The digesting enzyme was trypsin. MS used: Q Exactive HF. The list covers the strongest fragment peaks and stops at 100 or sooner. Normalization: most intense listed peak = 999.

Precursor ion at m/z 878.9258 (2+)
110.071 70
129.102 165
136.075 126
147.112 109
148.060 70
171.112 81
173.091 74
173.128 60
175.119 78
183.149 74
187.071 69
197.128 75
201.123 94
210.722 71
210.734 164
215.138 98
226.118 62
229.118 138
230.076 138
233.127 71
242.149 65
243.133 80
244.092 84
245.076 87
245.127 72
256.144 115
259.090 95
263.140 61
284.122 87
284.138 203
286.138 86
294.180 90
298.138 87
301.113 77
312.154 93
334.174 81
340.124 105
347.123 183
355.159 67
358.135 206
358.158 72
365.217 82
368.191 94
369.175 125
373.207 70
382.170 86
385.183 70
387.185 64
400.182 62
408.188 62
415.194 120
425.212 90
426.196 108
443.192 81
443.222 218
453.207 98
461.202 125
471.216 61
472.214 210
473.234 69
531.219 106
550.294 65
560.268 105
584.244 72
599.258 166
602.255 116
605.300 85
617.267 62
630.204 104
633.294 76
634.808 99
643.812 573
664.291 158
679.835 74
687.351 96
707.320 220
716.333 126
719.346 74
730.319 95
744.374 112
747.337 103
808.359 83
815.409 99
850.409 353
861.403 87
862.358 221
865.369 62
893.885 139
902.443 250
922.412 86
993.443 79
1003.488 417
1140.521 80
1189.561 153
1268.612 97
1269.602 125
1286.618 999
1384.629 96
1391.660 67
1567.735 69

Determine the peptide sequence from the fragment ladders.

Since the precursor at m/z 878.9258 has charge 2+, its neutral mass is 1755.837 Da.

y series, C-terminal residue first, counted from water plus a proton (19.018):
y1 147.112: +128.094 = K
y2 294.180: +147.068 = F
y3 365.217: +71.037 = A
y5 550.294: +185.077 = a gap consistent with A + N, or G + Q
y6 687.351: +137.057 = H
y7 744.374: +57.023 = G
y8 815.409: +71.035 = A
y9 902.443: +87.034 = S
y10 1003.488: +101.045 = T
y11 1189.561: +186.073 = W
y12 1286.618: +97.057 = P
From the final y ion to the whole peptide (MH+): 470.23 = residues left unassigned

b ladder, read from the N-terminal end, beginning with a proton (1.007):
b2 171.112: +170.105 = a gap consistent with A + V, or G + L/I
b3 286.138: +115.026 = D
b? 400.182: +114.044 = possibly N, or G + G
b? 471.216: +71.034 = A

Sequence with mass gaps: [170.105 Da]D[114.044 Da]APWTSAGH[185.077 Da]AFK.

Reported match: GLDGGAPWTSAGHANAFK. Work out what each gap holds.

170.105: GL, 170.106 by calculation
114.044: GG, 114.043 by calculation
185.077: AN, 185.080 by calculation
The peptide's calculated mass is 1755.833 Da.

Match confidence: 0.99
Fragment assignments: 110.071 imm. H; 129.102 y1-H2O; 147.112 y1; 171.112 b2; 226.118 internal GAP; 230.076 internal DGG; 286.138 b3; 294.180 y2; 301.113 internal DGGA; 365.217 y3; 382.170 b5-H2O; 385.183 internal PWT; 400.182 b5; 443.222 a6; 453.207 b6-H2O; 471.216 b6; 472.214 internal PWTS; 550.294 y5; 634.808 y12-H2O²⁺; 643.812 y12²⁺; 687.351 y6; 744.374 y7; 815.409 y8; 850.409 y17²⁺; 902.443 y9; 1003.488 y10; 1189.561 y11; 1268.612 y12-H2O; 1269.602 y12-NH3; 1286.618 y12